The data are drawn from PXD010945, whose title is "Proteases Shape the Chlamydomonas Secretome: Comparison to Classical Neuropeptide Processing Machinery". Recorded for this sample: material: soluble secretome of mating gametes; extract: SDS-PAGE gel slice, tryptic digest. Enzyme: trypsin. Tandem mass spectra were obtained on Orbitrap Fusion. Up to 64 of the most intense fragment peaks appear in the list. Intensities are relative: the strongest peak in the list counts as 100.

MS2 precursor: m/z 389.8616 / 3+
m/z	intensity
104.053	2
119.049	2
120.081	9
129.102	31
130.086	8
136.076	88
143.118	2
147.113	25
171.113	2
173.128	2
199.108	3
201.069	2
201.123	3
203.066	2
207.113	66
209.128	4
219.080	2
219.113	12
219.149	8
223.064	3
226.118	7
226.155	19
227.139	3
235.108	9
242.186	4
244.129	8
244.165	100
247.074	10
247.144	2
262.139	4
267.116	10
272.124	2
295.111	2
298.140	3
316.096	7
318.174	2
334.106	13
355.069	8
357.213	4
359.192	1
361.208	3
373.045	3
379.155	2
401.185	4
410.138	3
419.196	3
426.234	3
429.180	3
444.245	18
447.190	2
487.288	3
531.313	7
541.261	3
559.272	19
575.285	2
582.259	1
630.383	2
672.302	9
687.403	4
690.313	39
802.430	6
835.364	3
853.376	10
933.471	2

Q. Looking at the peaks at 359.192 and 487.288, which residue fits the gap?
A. Spacing 128.096 -> lysine (K), residue mass 128.095.

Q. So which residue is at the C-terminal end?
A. It is lysine (K).

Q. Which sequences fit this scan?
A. AYMDSLKDPK - 99%

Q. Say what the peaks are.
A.
mz,ion
147.11,y(1)
244.17,y(2)
359.19,y(3)
487.29,y(4)
687.40,y(6)
802.43,y(7)
933.47,y(8)
235.11,b(2)
129.10,y(1)-H2O
130.09,y(1)-NH3
226.16,y(2)-H2O
227.14,y(2)-NH3
207.11,a(2)
173.13,internal SL-CO
201.12,internal SL
203.07,internal DS
219.08,internal MD-CO
242.19,internal LK
244.13,internal KD
247.07,internal MD
267.12,internal YM-CO
295.11,internal YM
316.10,internal MDS-H2O
334.11,internal MDS
357.21,internal LKD
410.14,internal YMD
444.25,internal DSLK
447.19,internal MDSL
104.05,imm. M
136.08,imm. Y

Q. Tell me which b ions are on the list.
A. b2.

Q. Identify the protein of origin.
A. fructose-bisphosphatase (CHLRE_12g510650v5, A8IKQ0), residues 305 to 314.

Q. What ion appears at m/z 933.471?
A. That's y(8) at m/z 933.471, in other words the last 8 residues (MDSLKDPK), charge 1+.

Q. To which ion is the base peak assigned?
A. The ion at m/z 244.165 is y(2), corresponding to the last 2 residues (PK), charge 1+.